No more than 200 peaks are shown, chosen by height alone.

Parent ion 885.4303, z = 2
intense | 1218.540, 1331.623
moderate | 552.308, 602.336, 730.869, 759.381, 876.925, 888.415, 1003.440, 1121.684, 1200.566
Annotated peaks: y7 at 759.381, y8 +E at 888.415, y9 +D at 1003.440, y11 +NT at 1218.540, y12 +I at 1331.623, b4 at 552.308, precursor-NH3++ at 876.925
Peptide: FYKINTDESPNTANR
Match confidence: strong, 90%
PTMs: none | Mass error: +4.5 ppm | Share of listed intensity explained: 79% | Bond coverage: 5 of 14 | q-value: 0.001 | Stretches of unproven order: F1-K3, N5-T6, S9-R15

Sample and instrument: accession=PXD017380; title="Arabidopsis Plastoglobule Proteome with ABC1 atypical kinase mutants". Sample source (organism): Arabidopsis thaliana. Recorded for this sample: strain: Col-0; time: 2.5 weeks growth; medium: soil, 16 hour photoperiod. The protease used was trypsin. The spectra were recorded on Q Exactive.